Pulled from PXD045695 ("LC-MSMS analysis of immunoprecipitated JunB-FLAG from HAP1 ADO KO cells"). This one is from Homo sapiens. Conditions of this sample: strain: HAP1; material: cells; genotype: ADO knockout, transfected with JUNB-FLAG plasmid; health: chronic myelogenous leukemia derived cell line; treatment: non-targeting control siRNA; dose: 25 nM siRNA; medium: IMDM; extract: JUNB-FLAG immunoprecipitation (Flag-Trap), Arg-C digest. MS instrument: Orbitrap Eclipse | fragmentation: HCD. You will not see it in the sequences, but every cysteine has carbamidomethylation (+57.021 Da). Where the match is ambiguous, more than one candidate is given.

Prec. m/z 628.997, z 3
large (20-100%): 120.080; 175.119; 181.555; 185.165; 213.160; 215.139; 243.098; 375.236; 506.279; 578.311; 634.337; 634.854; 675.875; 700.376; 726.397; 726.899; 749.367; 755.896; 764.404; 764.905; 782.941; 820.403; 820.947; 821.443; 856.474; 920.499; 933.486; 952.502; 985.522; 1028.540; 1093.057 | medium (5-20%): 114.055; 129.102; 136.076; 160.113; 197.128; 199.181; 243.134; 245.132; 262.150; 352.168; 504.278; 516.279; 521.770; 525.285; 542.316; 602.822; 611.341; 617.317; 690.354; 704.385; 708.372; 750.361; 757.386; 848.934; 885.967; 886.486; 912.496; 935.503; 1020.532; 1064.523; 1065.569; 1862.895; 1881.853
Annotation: 175.119: y1, 262.150: y2, 375.236: y3, 506.279: y4, 634.337: y5, 749.367: y6, 820.403: y7, 933.486: y8, 1064.523: y9, 708.372: b6, 821.443: b7, 952.502: b8, 1065.569: b9, 690.354: b12^2, 245.132: y4-17^2, 617.317: y5-17, 352.168: a3, 120.080: imm(F)
ID: FTMKTVLMLADQMISR
Estimated confidence: 99%
PTMs: none; Formula: C82H141N21O23S3; Calculated monoisotopic mass: 1883.9671 Da; Explained intensity: 32%; Bonds covered: 10 of 15; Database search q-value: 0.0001; Measured neutral mass: 1883.969 Da; Residues the ladder does not order: F1-V6